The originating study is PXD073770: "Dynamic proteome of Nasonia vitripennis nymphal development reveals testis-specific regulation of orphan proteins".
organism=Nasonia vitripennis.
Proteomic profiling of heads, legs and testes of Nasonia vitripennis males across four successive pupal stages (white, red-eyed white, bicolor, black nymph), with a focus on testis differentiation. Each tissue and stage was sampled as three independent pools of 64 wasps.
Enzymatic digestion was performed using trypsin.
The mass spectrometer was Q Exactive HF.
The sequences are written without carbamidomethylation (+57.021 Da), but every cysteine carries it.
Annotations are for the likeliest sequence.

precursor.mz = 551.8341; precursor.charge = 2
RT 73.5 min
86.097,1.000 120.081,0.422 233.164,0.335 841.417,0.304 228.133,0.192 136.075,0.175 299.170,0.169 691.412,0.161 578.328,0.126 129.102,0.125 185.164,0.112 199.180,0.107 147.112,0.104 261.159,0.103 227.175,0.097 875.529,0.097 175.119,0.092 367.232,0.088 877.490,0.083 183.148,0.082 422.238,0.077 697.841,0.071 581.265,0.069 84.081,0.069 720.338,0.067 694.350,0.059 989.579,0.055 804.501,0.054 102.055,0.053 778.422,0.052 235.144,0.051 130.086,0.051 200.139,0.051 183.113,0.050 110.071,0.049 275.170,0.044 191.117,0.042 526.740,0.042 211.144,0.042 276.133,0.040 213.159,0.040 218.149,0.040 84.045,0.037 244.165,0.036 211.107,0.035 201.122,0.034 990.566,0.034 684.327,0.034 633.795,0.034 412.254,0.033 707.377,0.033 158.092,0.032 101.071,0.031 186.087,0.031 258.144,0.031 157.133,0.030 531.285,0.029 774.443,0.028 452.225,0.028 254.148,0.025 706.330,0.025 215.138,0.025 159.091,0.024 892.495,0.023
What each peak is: y1 +K at 147.11 | y2 +Q at 275.17 | y3 +F at 422.24 | y5 +GV at 578.33 | y6 +L at 691.41 | y7 +L at 804.50 | y8 +A at 875.53 | y9 +N at 989.58 | b2 +IN at 228.13 | b3 +A at 299.17 | b4 +L at 412.25 | y1-H2O at 129.10 | y1-NH3 at 130.09 | y2-NH3 at 258.14 | b2-NH3 at 211.11 | a2 at 200.14 | internal NA-CO at 158.09 | internal NA at 186.09 | internal LL-CO at 199.18 | internal LL at 227.18 | internal FQ at 276.13 | immonium Q-NH3 at 84.05 | immonium K-NH3 at 84.08 | immonium L/I at 86.10 | immonium Q at 101.07 | immonium F at 120.08
Candidate sequences:
  INALLGVFQK | 99%
Modifications: none
Mass error: -0.9 ppm
Matched intensity: 56%
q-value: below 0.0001
Species: Nasonia vitripennis
Observed mass: 1101.654 Da
Probably co-isolated: FIFLENYR, 2+, precursor 551.29. Ions: y1 at 175.12 | b2 at 261.16 | y3 at 452.23 | y4 at 581.27 | y5 at 694.35 | y6 at 841.42